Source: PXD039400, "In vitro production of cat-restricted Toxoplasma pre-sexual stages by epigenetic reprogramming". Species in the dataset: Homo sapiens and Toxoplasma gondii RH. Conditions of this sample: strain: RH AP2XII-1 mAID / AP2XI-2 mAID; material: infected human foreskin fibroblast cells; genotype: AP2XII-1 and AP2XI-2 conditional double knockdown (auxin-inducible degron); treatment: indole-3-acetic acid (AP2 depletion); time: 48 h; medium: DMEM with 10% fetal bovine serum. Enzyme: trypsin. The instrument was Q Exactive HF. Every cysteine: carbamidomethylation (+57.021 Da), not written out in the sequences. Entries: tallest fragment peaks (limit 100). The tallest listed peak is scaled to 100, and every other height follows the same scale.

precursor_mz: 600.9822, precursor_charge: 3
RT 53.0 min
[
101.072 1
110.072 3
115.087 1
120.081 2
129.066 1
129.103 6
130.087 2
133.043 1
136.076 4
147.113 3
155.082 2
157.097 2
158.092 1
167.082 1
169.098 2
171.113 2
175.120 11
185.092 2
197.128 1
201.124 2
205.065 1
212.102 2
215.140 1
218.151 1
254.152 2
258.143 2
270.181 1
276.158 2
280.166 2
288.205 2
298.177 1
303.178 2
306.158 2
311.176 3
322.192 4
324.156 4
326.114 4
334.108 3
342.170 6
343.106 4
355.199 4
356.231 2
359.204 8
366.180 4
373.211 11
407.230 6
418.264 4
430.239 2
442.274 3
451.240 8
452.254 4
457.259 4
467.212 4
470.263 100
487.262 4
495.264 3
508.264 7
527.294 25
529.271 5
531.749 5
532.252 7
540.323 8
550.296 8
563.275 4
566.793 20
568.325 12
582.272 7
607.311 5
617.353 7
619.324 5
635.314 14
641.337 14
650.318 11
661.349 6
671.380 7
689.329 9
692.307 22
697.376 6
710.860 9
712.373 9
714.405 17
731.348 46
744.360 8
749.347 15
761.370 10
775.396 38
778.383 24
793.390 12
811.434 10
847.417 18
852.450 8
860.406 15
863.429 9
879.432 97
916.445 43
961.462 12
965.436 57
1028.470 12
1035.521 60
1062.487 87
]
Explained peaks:
mz,ion
175.120,y1 +R
306.158,y2 +M
692.307,y5 +EQE
965.436,y8 +SSV
1062.487,y9 +P
531.749,y9^2+
442.274,b4
158.092,y1-NH3
860.406,y7-H2O
101.072,Imm-Q
Best candidate: KANKPTVPSSVEQEMR (85%); else other (15%)
PTMs: none; Theoretical neutral mass: 1799.9200 Da; Precursor error: +2.7 ppm; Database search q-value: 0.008; Observed mass: 1799.925 Da; Residues whose order the peaks leave open: K1-K4, P5-V7, S9-V11, E12-E14